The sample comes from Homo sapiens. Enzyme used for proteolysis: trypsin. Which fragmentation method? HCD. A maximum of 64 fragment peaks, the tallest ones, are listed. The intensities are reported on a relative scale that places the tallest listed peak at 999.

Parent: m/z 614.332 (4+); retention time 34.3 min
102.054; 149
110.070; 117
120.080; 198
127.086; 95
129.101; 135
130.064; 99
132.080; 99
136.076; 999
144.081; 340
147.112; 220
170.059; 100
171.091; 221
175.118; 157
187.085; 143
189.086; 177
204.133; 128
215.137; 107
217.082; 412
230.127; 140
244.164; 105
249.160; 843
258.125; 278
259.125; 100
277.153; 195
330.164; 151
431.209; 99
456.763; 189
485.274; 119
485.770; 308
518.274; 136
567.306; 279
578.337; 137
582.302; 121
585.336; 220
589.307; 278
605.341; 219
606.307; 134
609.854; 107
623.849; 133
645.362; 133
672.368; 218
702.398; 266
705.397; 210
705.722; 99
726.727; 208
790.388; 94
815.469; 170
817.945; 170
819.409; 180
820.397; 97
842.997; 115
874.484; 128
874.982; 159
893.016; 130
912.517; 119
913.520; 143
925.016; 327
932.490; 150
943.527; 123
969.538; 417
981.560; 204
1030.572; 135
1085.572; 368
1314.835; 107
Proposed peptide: YISELTIARPHQIIM[+15.9949]SPAIER - 0.99
Modifications: oxidation on M15
Share of listed intensity explained: 39%
Bond coverage: 10 of 20
From protein: Ubiquitin carboxyl-terminal hydrolase 9Y (USP9Y, O00507)
Protein positions: 1970-1990
Precursor neutral mass: 2453.299 Da
Peak annotations: 136.076 = immonium Y; 249.160 = a2; 925.016 = y16^2+; 585.336 = y5; 672.368 = y6; 726.727 = y19^3+; 981.560 = y17^2+; 277.153 = b2; 819.409 = y7; 817.945 = y14^2+; 874.982 = y15^2+ isotope; 175.118 = y1; 330.164 = ISE internal; 932.490 = y8; 102.054 = immonium E; 1030.572 = b9-NH3; 606.307 = b5; 893.016 = y16-CH4SO^2+; 874.484 = y15^2+; 110.070 = immonium H